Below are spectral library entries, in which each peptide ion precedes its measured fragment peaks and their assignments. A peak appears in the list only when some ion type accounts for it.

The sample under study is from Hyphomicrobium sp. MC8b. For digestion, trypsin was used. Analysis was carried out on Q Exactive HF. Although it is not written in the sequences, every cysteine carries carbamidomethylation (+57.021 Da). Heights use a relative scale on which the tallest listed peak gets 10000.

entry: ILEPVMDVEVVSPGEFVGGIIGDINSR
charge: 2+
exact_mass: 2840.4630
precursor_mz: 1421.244
mz: [197.128,199.180,227.175,262.150,328.168,346.142,356.219,376.193,443.195,475.183,489.278,542.264,552.336,604.305,643.306,661.325,671.305,683.383,774.408,780.398,798.404,897.476,944.512,1001.533,1026.511,1100.607,1125.576,1247.675,1433.734,1513.750,1530.790,1599.812,1600.799,1617.820,1716.888,1815.966,1927.954,1945.008,2044.046,2159.083,2160.084,2290.118]
intensity: [1545,704,1008,536,906,619,649,844,4590,510,3733,1799,508,409,428,1965,3250,559,1398,432,542,606,867,2673,959,968,504,1569,1470,496,10000,650,768,9150,5601,2301,408,2041,823,537,815,481]
label: ["internal-PV","a2","b2","y2","internal-PVM","internal-VMD","b3","y3","internal-PVMD","internal-MDVE","y4","internal-PVMDV","b5","y5","y6-H2O","y6","internal-PVMDVE","b6","y7","b7-H2O","b7","b8","y9","y10","b9","y11","b10","y12","y14","y15-NH3","y15","y16-H2O","y16-NH3","y16","y17","y18","y19-NH3","y19","y20","y21","y21 isotope","y22"]
ID confidence: 0.99